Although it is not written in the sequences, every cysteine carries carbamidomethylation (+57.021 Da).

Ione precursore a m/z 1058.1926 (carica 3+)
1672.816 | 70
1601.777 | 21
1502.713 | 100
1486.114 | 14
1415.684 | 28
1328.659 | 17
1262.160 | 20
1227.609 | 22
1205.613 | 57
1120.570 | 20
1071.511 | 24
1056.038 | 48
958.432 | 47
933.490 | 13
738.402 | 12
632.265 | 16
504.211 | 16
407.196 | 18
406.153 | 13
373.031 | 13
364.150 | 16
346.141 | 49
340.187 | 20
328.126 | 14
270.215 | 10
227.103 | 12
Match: ESFASQLGIEPELVAVSSTGVIGEHLDMEK
Chance of being right: 90%
Modifications: none; Theoretical neutral mass: 3171.5646 Da; Mass error: -2.7 ppm; Bond coverage: 14 of 29; From protein: Arginine biosynthesis bifunctional protein ArgJ (argJ, P36843); Location: 103-132; Order not shown by the fragments: E1-F3, A4-Q6, G8-I9, P11-V14, G20-V21, G23-D27, M28-K30
Peak assignments: 227.103 is internal EP, 340.187 is internal IEP, 346.141 is b(3)-H2O, 364.150 is b(3), 407.196 is y(3), 504.211 is b(5)-H2O, 632.265 is b(6)-H2O, 958.432 is y(8), 1056.038 is y(20)^2+, 1071.511 is y(9), 1120.570 is y(21)^2+, 1205.613 is y(23)^2+, 1227.609 is y(11), 1262.160 is y(24)^2+, 1328.659 is y(12), 1415.684 is y(13), 1502.713 is y(14), 1601.777 is y(15), 1672.816 is y(16)

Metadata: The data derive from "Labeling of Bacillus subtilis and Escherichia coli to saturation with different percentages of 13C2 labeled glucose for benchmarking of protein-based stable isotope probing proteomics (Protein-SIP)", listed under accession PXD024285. Species in the dataset: Escherichia coli and Bacillus subtilis subsp. subtilis 6051-HGW. Sample conditions: strain: ATCC 6051; material: cells; medium: Bacillus minimal medium with glucose; treatment: glucose-2-13C labeling; dose: 0% 13C2 glucose (natural abundance). The peptides result from digestion with trypsin. These are HCD spectra acquired on Q Exactive Plus.